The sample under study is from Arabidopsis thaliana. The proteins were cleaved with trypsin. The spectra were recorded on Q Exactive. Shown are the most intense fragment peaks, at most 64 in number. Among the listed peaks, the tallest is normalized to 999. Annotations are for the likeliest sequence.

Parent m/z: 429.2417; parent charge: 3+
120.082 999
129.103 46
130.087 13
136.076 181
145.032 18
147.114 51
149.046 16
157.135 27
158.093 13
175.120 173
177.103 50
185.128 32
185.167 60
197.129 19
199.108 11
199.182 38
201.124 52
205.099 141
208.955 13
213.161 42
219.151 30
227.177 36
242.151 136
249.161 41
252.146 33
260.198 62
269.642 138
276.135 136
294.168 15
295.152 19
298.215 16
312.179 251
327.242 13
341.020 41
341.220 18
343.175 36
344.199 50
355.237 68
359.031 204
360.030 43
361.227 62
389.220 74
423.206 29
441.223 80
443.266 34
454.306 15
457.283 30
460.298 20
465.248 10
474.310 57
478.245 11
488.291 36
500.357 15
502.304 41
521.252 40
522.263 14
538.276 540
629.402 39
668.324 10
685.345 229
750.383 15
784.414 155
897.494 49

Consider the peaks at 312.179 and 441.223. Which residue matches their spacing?
The gap is 129.044, which matches glutamate (E), residue mass 129.043.

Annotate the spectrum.
175.120 (y1) | 312.179 (y2) | 441.223 (y3) | 538.276 (y4) | 269.642 (y4^2+) | 685.345 (y5) | 343.175 (y5^2+) | 784.414 (y6) | 897.494 (y7) | 205.099 (b2) | 276.135 (b3) | 389.220 (b4) | 502.304 (b5) | 158.093 (y1-NH3) | 294.168 (y2-H2O) | 295.152 (y2-NH3) | 521.252 (y4-NH3) | 668.324 (y5-NH3) | 177.103 (a2) | 361.227 (a4) | 474.310 (a5) | 157.135 (AL-CO internal) | 185.128 (AL internal) | 185.167 (LV-CO internal) | 199.182 (LL-CO internal) | 213.161 (LV internal) | 227.177 (LL internal) | 242.151 (GAL internal) | 298.215 (ALL internal) | 344.199 (VFP internal) | 355.237 (GALL internal) | 457.283 (LVFP internal) | 120.082 (immonium F)

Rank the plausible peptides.
FGALLVFPEHR 99%

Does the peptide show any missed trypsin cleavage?
Count: 0.

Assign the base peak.
m/z 120.082, ion immonium F, the immonium ion of phenylalanine.

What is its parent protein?
2-oxoglutarate dehydrogenase, mitochondrial (AT9943_LOCUS23167, A0A7G2FPY4), residues 1107 to 1117; it is shared, with other genes numbering 6.